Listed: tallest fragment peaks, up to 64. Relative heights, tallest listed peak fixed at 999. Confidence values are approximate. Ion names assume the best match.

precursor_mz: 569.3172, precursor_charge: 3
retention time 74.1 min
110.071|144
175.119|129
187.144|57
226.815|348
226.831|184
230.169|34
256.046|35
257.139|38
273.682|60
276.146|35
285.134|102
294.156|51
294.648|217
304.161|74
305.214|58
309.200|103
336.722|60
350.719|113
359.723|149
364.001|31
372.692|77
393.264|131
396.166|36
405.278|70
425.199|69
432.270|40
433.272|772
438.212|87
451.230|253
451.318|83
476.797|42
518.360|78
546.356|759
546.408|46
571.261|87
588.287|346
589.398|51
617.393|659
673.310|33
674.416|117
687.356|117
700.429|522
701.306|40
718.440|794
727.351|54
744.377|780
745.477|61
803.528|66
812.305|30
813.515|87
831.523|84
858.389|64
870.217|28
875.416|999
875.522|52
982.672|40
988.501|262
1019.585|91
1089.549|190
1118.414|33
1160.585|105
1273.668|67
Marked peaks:
175.119	y1 +R
304.161	y2 +E
451.230	y3 +F
588.287	y4 +H
294.648	y4^2
687.356	y5 +V
744.377	y6 +G
372.692	y6^2
875.416	y7 +M
438.212	y7^2
988.501	y8 +I
1089.549	y9 +T
1160.585	y10 +A
1273.668	y11 +L
433.272	b1 +[+304.2071]-Q
546.356	b2 +L
617.393	b3 +A
718.440	b4 +T
831.523	b5 +I
1019.585	b7 +MG
571.261	y4-NH3
727.351	y6-NH3
858.389	y7-NH3
700.429	b4-H2O
813.515	b5-H2O
405.278	a1
518.360	a2
589.398	a3
803.528	a5
257.139	internal HF-CO
285.134	internal HF
294.156	internal GVH
425.199	internal MGVH
110.071	H immonium
305.214	cleaved tag
Interpretation: [+304.2071]-QLATIMGVHFER (confidence 99%)
Elemental formula: C70[13C]7H125N19[15N]2O20S; Calculated mass: 1704.9306 Da; Error: -0.5 ppm; Matched intensity: 81%; Cleavages seen: 11 of 11; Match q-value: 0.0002; Protein: ATP-dependent Clp protease subunit (clpA, Q6MNG8); Organism: Bdellovibrio bacteriovorus; Neutral mass: 1704.930 Da

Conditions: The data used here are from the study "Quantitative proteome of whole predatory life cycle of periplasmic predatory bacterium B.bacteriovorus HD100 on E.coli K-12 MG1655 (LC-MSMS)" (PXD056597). Sample: Bdellovibrio bacteriovorus HD100. The digestion used trypsin. Instrument = Orbitrap Fusion Lumos.